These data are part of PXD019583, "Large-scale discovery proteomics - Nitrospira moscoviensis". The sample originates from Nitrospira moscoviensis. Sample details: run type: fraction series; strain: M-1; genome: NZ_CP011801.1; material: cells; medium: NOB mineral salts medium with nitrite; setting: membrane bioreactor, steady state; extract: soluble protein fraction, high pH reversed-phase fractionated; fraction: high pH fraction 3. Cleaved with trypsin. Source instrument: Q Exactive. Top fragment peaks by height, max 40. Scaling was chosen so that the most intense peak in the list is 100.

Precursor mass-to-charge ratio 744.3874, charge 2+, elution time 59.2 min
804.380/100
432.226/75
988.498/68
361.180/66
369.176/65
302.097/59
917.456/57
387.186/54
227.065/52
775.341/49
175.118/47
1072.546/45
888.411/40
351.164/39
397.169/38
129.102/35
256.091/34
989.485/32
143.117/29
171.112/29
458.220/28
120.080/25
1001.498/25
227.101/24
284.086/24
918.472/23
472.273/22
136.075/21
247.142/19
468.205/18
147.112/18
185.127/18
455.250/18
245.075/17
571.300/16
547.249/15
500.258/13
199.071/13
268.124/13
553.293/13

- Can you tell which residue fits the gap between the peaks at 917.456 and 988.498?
  The gap amounts to 71.042; the matching residue is alanine (A) at residue mass 71.037.

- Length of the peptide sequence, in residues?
  Number of residues: 15.

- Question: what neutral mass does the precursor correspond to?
  1486.760 Da, the result of (m/z minus 1.00728) times 2.

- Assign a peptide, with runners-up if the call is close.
  IGTDIAIGAVTDGER (very high, 99%)

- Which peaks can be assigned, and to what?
  y1 (175.118); y3 (361.180); y8 (804.380); y9 (917.456); y10 (988.498); b2 (171.112); b4 (387.186); b6 (571.300); b4-H2O (369.176); b6-H2O (553.293); a2 (143.117)
Likely co-fragmented peptide: EDGIALINNDGPMK (2+), giving y1 (147.112); b2 (245.075); b3 (302.097); y4 (432.226); y5 (547.249); y7 (775.341); y9 (1001.498)